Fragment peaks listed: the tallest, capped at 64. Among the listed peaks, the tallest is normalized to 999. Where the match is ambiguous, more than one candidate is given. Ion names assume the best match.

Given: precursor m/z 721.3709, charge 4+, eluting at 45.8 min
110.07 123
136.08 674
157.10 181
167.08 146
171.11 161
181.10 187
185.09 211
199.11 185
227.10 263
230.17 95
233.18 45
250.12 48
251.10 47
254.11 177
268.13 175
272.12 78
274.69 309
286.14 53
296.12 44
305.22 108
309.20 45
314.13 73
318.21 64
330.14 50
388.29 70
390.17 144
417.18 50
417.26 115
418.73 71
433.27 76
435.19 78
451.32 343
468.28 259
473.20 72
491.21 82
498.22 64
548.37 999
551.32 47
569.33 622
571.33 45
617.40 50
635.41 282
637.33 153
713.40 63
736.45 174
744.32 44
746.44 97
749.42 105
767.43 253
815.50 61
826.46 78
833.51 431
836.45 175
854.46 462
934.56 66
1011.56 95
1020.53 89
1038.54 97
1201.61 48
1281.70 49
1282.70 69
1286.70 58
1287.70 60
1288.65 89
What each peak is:
| m/z | ion |
|---|---|
| 136.08 | immonium Y |
| 157.10 | int(SP-CO) |
| 167.08 | int(SP-H2O) |
| 171.11 | int(TP-CO) |
| 181.10 | int(TP-H2O) |
| 185.09 | int(SP) |
| 199.11 | int(TP) |
| 227.10 | int(PE) |
| 251.10 | int(SY) |
| 254.11 | int(SPS-H2O) |
| 268.13 | int(PTS-H2O) |
| 272.12 | int(SPS) |
| 274.69 | y2²⁺ |
| 286.14 | int(PTS) |
| 296.12 | int(SPE-H2O) |
| 305.22 | intact tag |
| 309.20 | y3-H2O²⁺ |
| 314.13 | int(SPE) |
| 318.21 | y3²⁺ |
| 390.17 | int(PEY) |
| 417.26 | y5²⁺ |
| 435.19 | int(SPSY) |
| 451.32 | y1 |
| 468.28 | b1 |
| 491.21 | int(PEYT) |
| 498.22 | int(PSSPE) |
| 548.37 | y2 |
| 551.32 | b2-H2O |
| 569.33 | b2 |
| 617.40 | y3-H2O |
| 635.41 | y3 |
| 736.45 | y4 |
| 749.42 | b4-H2O |
| 767.43 | b4 |
| 815.50 | y5-H2O |
| 826.46 | a5 |
| 833.51 | y5 |
| 836.45 | b5-H2O |
| 854.46 | b5 |
| 934.56 | y6 |
| 1020.53 | b7-H2O |
| 1038.54 | b7 |
| 1201.61 | b8 |
| 1288.65 | b9 |
Peptide: [TMTpro]-YTPTSPSYSPSSPEYTPTSPK[TMTpro] - almost certain
Calculated monoisotopic mass: 2881.4519 Da
Precursor error: +0.9 ppm
Matched intensity: 85%
Bond coverage: 13 of 20
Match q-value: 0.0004
Source protein: DNA-directed RNA polymerase II subunit RPB1 (POLR2A, P24928)
Taxon: Homo sapiens
Neutral mass: 2881.454 Da
Order not fixed by the main ion series: P3-T4, P6-S7, P10-Y15

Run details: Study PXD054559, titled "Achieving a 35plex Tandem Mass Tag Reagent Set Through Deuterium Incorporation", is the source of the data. Organism: Homo sapiens. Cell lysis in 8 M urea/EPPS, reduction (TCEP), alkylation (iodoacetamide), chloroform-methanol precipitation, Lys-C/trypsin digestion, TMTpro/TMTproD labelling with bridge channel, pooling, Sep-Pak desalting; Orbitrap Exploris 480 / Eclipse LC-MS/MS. Conditions of this sample: material: cells. The proteins were cleaved with trypsin. Acquired with HCD fragmentation.